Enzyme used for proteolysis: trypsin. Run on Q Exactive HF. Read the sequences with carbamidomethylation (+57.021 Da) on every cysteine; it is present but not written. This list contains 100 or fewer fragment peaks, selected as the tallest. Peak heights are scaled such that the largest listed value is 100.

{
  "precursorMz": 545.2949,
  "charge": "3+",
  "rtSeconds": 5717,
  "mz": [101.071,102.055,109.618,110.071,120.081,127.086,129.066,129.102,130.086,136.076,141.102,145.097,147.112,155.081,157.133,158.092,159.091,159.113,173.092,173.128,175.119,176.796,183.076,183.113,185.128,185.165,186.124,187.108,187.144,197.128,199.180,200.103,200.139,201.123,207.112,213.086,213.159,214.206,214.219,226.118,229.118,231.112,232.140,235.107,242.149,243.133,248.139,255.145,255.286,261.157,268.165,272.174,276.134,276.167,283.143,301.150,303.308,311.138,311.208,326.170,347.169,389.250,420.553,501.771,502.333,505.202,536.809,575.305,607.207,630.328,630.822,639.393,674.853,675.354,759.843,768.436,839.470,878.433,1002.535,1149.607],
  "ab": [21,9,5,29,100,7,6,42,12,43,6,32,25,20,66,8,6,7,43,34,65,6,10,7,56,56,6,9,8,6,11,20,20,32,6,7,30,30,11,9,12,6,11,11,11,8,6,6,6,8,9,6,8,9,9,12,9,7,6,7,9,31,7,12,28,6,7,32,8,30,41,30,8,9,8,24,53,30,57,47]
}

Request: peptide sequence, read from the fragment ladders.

The precursor at m/z 545.2949, charge 3+, has a neutral mass of 1632.863 Da.

From a start of water plus a proton (19.018), the y ions read from the C-terminal end:
y1 175.119: +156.101 = R
y2 276.167: +101.048 = T
y3 389.250: +113.083 = L/I
y4 502.333: +113.083 = L/I
y5 639.393: +137.060 = H
y6 768.436: +129.043 = E
y7 839.470: +71.034 = A
y8 1002.535: +163.065 = Y
y9 1149.607: +147.072 = F
What remains between the final y ion and the whole peptide (MH+)? 484.26 = unidentified residues

Result: {484.26}FYAEHLLTR, incomplete where a mass is shown. I and L are not distinguished.

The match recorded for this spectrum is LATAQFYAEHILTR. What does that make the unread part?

484.26 Da is LATAQ, whose residues add up to 484.265.
Total: 1632.862 Da calculated, 1632.863 Da from the precursor.

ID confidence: very strong, 99%
Matched peaks: Imm-Q (101.071), Imm-E (102.055), Imm-H (110.071), Imm-F (120.081), Imm-Y (136.076), AT-CO internal (145.097), AT-H2O internal (155.081), a2 (157.133), y1-NH3 (158.092), AT internal (173.092), y1 (175.119), b2 (185.128), y3-H2O^2 (186.124), AQ internal (200.103), YA-CO internal (207.112), YA internal (235.107), QF-CO internal (248.139), b3-H2O (268.165), QF internal (276.134), y2 (276.167), FY-CO internal (283.143), TAQ internal (301.150), FY internal (311.138), AQF internal (347.169), y3 (389.250), y8^2 (501.771), y4 (502.333), y9^2 (575.305), y10-H2O^2 (630.328), y10-NH3^2 (630.822), y5 (639.393), y11^2 (674.853), y11^2 13C (675.354), y6 (768.436), y7 (839.470), y8 (1002.535), y9 (1149.607)